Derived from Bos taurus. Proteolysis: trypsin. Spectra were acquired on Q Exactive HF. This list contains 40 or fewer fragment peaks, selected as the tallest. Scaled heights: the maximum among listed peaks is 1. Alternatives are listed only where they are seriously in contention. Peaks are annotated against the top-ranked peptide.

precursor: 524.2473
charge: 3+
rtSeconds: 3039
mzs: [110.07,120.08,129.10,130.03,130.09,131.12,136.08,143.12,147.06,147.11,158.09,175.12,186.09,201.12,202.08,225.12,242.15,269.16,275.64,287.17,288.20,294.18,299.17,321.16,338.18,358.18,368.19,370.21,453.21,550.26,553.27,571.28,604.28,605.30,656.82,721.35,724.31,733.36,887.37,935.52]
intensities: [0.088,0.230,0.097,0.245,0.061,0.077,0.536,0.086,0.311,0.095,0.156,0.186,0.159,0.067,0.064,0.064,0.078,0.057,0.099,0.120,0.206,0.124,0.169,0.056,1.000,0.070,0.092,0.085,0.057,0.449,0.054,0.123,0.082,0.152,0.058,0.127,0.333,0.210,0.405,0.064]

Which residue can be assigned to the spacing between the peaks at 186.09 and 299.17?
The step is 113.08; leucine or isoleucine (L/I) has residue mass 113.08 and matches it.

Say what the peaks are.
y2 338.18
imm. Y 136.08
y4 550.26
y6 887.37
y5 724.31
y1 175.12
b3 299.17
b2 186.09
a2 158.09
b6 571.28
y4²⁺ 275.64
b4 370.21
int. SL 201.12
int. NS 202.08
y3 453.21
y2-NH3 321.16
b6-H2O 553.27

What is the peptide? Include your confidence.
NALANSLYC(pam)PDYR, probability 99%

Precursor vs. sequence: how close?
Calc. m/z 524.2488, error -2.9 ppm.

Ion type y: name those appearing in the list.
y1, y2, y3, y4, y5 and y6.